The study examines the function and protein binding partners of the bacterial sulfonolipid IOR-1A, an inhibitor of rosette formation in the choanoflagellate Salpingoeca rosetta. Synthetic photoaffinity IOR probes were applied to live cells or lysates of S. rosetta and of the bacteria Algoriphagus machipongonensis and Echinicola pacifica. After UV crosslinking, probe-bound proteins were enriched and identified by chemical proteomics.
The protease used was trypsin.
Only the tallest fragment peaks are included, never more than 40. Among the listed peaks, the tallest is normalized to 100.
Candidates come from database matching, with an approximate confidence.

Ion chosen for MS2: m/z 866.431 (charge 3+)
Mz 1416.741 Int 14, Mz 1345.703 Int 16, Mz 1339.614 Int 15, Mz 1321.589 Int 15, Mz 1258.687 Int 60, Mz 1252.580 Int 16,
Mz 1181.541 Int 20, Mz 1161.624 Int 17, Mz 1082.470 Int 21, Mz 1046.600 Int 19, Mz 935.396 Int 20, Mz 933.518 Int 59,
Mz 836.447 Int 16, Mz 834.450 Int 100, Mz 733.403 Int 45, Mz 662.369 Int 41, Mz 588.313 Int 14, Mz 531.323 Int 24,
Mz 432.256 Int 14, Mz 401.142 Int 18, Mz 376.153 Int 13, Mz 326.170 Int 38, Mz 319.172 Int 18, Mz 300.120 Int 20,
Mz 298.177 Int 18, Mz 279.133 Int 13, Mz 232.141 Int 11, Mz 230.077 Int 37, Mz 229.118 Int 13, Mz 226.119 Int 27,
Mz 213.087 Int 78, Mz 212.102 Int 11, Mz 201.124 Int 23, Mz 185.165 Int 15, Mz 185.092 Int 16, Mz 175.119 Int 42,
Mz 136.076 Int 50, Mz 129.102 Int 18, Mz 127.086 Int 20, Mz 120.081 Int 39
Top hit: NDGNPQTHAFVASPDIVTAMVLSGR - 0.99
Modified residues: none; Elemental formula: C111H177N33O37S; Precursor neutral mass: 2596.271 Da; Residues the ladder does not order: N1-D2, G3-N4, P5-A9
Ion assignments:
Mz 1416.741 Int 14 "y14", Mz 1345.703 Int 16 "y13", Mz 1339.614 Int 15 "b13", Mz 1321.589 Int 15 "b13-18", Mz 1258.687 Int 60 "y12", Mz 1252.580 Int 16 "b12",
Mz 1181.541 Int 20 "b11", Mz 1161.624 Int 17 "y11", Mz 1082.470 Int 21 "b10", Mz 1046.600 Int 19 "y10", Mz 935.396 Int 20 "b9", Mz 933.518 Int 59 "y9",
Mz 836.447 Int 16 "?", Mz 834.450 Int 100 "y8", Mz 733.403 Int 45 "y7", Mz 662.369 Int 41 "y6", Mz 588.313 Int 14 "?", Mz 531.323 Int 24 "y5",
Mz 432.256 Int 14 "y4", Mz 401.142 Int 18 "b4", Mz 376.153 Int 13 "?", Mz 326.170 Int 38 "internal PDI", Mz 319.172 Int 18 "y3", Mz 300.120 Int 20 "internal SPD",
Mz 298.177 Int 18 "?", Mz 279.133 Int 13 "?", Mz 232.141 Int 11 "y2", Mz 230.077 Int 37 "b2", Mz 229.118 Int 13 "internal DI", Mz 226.119 Int 27 "internal PQ",
Mz 213.087 Int 78 "internal PD", Mz 212.102 Int 11 "internal NP", Mz 201.124 Int 23 "internal VT", Mz 185.165 Int 15 "?", Mz 185.092 Int 16 "internal SP", Mz 175.119 Int 42 "y1",
Mz 136.076 Int 50 "?", Mz 129.102 Int 18 "?", Mz 127.086 Int 20 "?", Mz 120.081 Int 39 "Imm-F"